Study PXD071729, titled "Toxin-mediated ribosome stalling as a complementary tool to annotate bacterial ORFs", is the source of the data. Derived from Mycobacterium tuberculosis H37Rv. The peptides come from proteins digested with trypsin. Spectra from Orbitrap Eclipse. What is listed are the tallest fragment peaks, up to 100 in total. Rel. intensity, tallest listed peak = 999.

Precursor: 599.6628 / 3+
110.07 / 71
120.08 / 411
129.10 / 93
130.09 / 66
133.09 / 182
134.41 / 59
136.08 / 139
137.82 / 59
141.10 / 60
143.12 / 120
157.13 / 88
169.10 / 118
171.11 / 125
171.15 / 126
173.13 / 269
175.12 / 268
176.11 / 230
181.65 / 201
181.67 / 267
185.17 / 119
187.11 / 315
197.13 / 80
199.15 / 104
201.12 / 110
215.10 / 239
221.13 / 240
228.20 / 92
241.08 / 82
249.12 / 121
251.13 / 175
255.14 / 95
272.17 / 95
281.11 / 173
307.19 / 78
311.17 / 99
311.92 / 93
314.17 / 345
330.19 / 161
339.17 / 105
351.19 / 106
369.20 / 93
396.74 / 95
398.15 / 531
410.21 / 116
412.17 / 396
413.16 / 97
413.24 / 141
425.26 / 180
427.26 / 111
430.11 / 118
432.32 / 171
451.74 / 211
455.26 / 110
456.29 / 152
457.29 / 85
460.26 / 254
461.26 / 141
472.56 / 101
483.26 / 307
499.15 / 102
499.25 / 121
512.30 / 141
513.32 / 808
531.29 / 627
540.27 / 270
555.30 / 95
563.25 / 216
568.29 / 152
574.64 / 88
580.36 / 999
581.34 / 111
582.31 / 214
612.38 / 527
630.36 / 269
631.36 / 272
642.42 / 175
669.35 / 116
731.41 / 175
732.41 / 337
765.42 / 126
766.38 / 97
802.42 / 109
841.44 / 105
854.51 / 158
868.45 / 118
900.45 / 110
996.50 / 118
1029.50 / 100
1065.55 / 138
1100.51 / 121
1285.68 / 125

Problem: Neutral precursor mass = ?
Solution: (m/z − 1.00728) × 3 = 1795.967 Da.

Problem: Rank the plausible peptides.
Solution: DVVVVSASGEEIVGPIAR
Chance of being right: 99%

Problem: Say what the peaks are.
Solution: y1+ (175.12) | a2+ (187.11) | b2+ (215.10) | b3+ (314.17) | b4+ (413.24) | y4+ (456.29) | b5+ (512.30) | y5+ (513.32) | y11-H2O++ (555.30) | y6+ (612.38) | y8+ (854.51) | y13+ (1285.68)